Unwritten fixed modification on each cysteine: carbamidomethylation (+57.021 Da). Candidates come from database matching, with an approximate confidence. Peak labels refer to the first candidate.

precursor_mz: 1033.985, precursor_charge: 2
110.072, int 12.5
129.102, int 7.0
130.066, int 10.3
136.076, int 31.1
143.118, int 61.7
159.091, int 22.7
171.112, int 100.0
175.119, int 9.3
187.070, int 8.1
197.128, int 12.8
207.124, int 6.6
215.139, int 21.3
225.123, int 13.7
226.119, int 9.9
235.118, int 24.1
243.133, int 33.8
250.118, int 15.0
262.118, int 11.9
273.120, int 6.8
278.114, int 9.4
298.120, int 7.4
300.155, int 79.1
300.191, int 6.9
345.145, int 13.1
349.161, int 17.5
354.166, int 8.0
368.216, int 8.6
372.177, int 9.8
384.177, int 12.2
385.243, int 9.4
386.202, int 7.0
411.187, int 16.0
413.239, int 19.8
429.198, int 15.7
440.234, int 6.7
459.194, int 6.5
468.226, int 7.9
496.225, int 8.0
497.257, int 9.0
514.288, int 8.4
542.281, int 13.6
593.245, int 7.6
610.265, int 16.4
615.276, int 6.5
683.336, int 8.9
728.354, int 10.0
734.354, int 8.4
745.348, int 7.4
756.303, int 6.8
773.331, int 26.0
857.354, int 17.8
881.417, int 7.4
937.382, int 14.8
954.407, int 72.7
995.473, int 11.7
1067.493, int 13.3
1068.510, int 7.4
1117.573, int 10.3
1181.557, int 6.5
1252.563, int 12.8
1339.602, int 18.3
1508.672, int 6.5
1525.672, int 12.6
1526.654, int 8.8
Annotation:
110.072 → immonium H
136.076 → immonium Y
143.118 → a2
159.091 → immonium W
171.112 → b2
207.124 → internal-PH-CO
215.139 → internal-LE-CO
225.123 → internal-LE-H2O
235.118 → internal-PH
243.133 → internal-LE
250.118 → internal-NY-CO
262.118 → internal-NF
273.120 → internal-SGQ
278.114 → internal-NY
300.155 → b3
345.145 → y2
349.161 → internal-PHN
354.166 → internal-ELE-H2O
372.177 → internal-ELE
385.243 → a4
386.202 → internal-SGQL
413.239 → b4
459.194 → internal-WSGQ
496.225 → internal-PHNF
514.288 → a5
542.281 → b5
728.354 → b6
773.331 → internal-PHNFNY
857.354 → y6
937.382 → y7-NH3
954.407 → y7
1067.493 → y8
1252.563 → y10
1339.602 → y11
1525.672 → y12
Call: GLELEWSGQLPHNFNYY
Certainty: confident
Other candidates: nothing close
Modifications: none
Molecular formula: C97H131N23O28
Calculated monoisotopic mass: 2065.9534 Da
Matched intensity: 74%
Backbone bonds with an ion: 10 of 16
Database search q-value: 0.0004
Neutral mass: 2065.955 Da
Order not shown by the fragments: G1-L2, G8-Q9, H12-N15

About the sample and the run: Protein cleavage by trypsin. Fragmentation by HCD; spectra measured on Q Exactive.